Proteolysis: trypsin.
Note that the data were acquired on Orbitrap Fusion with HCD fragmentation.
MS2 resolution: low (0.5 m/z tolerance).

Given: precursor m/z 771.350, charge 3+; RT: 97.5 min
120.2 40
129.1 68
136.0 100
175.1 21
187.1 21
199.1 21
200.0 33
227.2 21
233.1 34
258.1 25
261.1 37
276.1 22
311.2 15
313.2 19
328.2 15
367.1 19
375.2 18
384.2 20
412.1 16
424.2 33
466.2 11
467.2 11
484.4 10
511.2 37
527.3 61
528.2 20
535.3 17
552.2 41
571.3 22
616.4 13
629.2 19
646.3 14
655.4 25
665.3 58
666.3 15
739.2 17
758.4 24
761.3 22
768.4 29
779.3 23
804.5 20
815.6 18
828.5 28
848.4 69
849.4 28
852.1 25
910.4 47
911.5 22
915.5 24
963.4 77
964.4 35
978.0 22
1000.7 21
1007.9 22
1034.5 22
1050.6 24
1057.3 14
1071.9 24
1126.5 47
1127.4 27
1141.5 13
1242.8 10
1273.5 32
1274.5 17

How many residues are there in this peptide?
19 amino acid residues.

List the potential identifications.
{"[Gln->pyro-Glu]-QLAQQLNMEFYDSDQEIEK": "secure"}

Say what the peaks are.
[(120.2, "Imm-F"), (129.1, "y1-18"), (136.0, "Imm-Y"), (258.1, "y2-18"), (276.1, "y2"), (424.2, "b4"), (511.2, "b9-18^2"), (552.2, "b5"), (629.2, "y5-17"), (646.3, "y5"), (665.3, "b6"), (666.3, "b6+i"), (758.4, "y12-18^2"), (761.3, "y6"), (779.3, "b7"), (848.4, "y7"), (849.4, "y7+i"), (910.4, "b8"), (911.5, "b8+i"), (963.4, "y8"), (964.4, "y8+i"), (1126.5, "y9"), (1127.4, "y9+i"), (1273.5, "y10"), (1274.5, "y10+i")]

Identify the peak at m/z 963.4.
m/z 963.4 is y8: the last 8 residues (DSDQEIEK), charge 1+.